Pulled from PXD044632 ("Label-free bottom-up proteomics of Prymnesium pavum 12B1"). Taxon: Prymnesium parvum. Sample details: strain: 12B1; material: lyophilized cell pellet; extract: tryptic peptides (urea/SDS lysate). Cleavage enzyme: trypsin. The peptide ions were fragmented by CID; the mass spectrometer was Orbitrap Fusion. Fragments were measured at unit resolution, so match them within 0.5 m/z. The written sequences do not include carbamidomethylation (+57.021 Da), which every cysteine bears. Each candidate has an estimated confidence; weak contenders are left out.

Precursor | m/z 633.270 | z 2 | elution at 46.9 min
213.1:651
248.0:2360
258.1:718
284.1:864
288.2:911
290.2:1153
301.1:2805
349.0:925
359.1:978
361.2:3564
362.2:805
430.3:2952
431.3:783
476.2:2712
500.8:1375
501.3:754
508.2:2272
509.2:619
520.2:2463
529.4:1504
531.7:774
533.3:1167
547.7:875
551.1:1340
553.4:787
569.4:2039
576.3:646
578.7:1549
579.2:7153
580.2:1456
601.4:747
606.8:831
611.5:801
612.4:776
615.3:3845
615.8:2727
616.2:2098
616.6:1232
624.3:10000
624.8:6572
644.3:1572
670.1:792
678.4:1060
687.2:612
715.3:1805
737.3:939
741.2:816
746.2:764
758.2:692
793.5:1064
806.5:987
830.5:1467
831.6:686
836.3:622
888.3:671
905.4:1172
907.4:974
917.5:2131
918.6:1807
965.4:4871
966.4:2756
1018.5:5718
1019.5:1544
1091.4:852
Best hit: NGEGDDVAFADR
Posterior probability: 0.99
Chemical formula: C51H76N16O22; Residues whose order the peaks leave open: G4-D5
Peak annotations: 284.1 b3-17 | 290.2 y2 | 301.1 b3 | 361.2 y3 | 362.2 y3 M+1 | 508.2 y4 | 509.2 y4 M+1 | 547.7 y10^2 | 576.3 y11^2 | 579.2 y5 | 580.2 y5 M+1 | 624.3 prec-18^2 | 670.1 b7-17 | 678.4 y6 | 687.2 b7 | 741.2 b8-17 | 758.2 b8 | 793.5 y7 | 888.3 b9-17 | 905.4 b9 | 965.4 y9 | 966.4 y9 M+1 | 1091.4 b11